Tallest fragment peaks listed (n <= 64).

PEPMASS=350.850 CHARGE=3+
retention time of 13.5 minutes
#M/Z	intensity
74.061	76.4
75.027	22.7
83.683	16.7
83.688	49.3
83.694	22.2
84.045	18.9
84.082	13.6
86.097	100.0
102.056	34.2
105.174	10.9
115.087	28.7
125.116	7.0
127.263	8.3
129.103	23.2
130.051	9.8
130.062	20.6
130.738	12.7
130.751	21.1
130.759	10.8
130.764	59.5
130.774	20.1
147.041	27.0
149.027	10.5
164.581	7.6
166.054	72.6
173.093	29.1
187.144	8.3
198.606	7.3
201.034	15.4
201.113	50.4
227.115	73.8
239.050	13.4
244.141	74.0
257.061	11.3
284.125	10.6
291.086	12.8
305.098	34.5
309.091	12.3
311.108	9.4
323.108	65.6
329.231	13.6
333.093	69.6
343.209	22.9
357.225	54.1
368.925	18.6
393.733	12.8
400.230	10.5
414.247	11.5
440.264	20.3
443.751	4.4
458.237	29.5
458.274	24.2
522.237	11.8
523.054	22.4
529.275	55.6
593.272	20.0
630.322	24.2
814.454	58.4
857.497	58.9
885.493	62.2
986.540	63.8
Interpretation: SRLTAREAM(ox)
Certainty: secure
Molecular formula: C41H75N15O15S
Calculated mass: 1049.5288 Da
Order taken from the database: S1-R2
Matched peaks:
- y1 +M(ox), 166.05
- y4 +REA, 522.24
- y5 +A, 593.27
- b2 +SR, 244.14
- b3 +L, 357.23
- b4 +T, 458.27
- b6(2+) +AR, 343.21
- b7 +E, 814.45
- b8 +A, 885.49
- y2-CH4SO, 173.09
- y4-CH4SO, 458.24
- y5-CH4SO, 529.28
- y6-CH4SO, 630.32
- b2-NH3, 227.12
- b4-H2O, 440.26
- a3, 329.23
- a8, 857.50
- T immonium, 74.06
- E-H2O immonium, 84.05
- L/I immonium, 86.10
- E immonium, 102.06

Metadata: The sample derives from Homo sapiens. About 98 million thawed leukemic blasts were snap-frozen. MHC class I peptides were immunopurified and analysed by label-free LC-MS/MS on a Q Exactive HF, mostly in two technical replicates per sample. Enzyme: none (no digestion step). Instrument of acquisition: Q Exactive HF.